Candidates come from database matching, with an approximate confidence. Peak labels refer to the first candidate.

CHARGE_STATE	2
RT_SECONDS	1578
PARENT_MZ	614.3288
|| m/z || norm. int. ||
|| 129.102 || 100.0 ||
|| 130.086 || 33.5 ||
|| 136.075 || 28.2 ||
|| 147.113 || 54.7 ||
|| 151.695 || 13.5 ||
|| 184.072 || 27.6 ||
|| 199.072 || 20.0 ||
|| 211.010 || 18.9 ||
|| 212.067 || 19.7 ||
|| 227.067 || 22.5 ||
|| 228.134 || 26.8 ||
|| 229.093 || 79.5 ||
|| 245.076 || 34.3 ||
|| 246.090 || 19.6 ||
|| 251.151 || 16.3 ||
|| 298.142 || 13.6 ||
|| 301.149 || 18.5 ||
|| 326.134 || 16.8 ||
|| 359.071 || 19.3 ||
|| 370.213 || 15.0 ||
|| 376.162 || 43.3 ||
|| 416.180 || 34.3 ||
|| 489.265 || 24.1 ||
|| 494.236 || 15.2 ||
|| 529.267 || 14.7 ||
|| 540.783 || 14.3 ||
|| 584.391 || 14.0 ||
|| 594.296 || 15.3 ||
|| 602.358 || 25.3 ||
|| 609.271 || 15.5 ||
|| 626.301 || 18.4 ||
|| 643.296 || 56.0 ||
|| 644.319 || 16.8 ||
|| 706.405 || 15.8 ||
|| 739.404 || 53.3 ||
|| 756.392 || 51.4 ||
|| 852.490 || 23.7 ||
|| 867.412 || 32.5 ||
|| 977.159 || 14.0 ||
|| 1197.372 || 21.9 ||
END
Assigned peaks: y1 at 147.113 | y4 at 489.265 | y5 at 602.358 | y6 at 739.404 | y6++ at 370.213 | y7 at 852.490 | b2 at 229.093 | b3 at 376.162 | b5 at 626.301 | y1-H2O at 129.102 | y1-NH3 at 130.086 | b2-NH3 at 212.067 | b5-NH3 at 609.271 | int(HIEN) at 494.236
Shortlist:
- NNFIHIENVK [secure, 99%]
Mods: none
Formula: C55H86N16O16
Monoisotopic mass: 1226.6408 Da
Explained intensity: 47%
Neutral mass: 1226.643 Da
Stretches of unproven order: E7-V9

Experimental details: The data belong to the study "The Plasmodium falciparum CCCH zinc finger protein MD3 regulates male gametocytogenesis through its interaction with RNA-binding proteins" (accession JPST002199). Enzyme: trypsin. Fragmentation technique: HCD.